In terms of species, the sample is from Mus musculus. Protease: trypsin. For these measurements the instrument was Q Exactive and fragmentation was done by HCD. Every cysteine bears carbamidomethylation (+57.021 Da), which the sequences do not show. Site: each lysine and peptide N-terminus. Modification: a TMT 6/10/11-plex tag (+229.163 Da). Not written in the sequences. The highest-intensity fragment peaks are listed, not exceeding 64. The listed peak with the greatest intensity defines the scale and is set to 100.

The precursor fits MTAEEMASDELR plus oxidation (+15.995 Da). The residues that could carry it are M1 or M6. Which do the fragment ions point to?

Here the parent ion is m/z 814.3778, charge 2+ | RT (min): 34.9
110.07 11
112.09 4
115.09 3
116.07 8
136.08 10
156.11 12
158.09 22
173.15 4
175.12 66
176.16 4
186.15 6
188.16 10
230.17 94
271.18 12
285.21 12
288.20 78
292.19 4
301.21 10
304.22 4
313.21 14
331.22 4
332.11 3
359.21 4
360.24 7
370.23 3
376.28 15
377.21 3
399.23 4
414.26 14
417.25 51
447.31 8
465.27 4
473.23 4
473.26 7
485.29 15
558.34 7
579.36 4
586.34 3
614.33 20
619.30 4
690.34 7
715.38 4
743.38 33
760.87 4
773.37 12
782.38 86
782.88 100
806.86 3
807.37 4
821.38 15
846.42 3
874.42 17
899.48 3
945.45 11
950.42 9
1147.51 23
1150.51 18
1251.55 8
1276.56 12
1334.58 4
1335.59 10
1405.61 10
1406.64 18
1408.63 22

Result: site M1, M(ox)TAEEMASDELR. There is a fit between y7+ at 821.38, y8+ at 950.42 and y10+ at 1150.51 and M1, and none between y7+ at 821.38, y8+ at 950.42 and y10+ at 1150.51 and M6.

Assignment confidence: almost certain
Interpreted peaks: 175.12 = y1+ +R; 288.20 = y2+ +L; 417.25 = y3+ +E; 619.30 = y5+ +SD; 690.34 = y6+ +A; 821.38 = y7+ +M; 950.42 = y8+ +E; 1150.51 = y10+ +AE; 1251.55 = y11+ +T; 377.21 = b1+ +M(ox); 807.37 = b5+; 158.09 = y1-NH3+; 271.18 = y2-NH3+; 399.23 = y3-H2O+; 414.26 = b2-CH4SO+; 485.29 = b3-CH4SO+; 614.33 = b4-CH4SO+; 743.38 = b5-CH4SO+; 874.42 = b6-CH4SO+; 945.45 = b7-CH4SO+; 1147.51 = b9-CH4SO+; 1276.56 = b10-CH4SO+; 782.38 = precursor-CH4SO++; 332.11 = int(SDE); 112.09 = imm R-NH3; 230.17 = cleaved tag; 782.88 = precursor-CH4SO++ iso1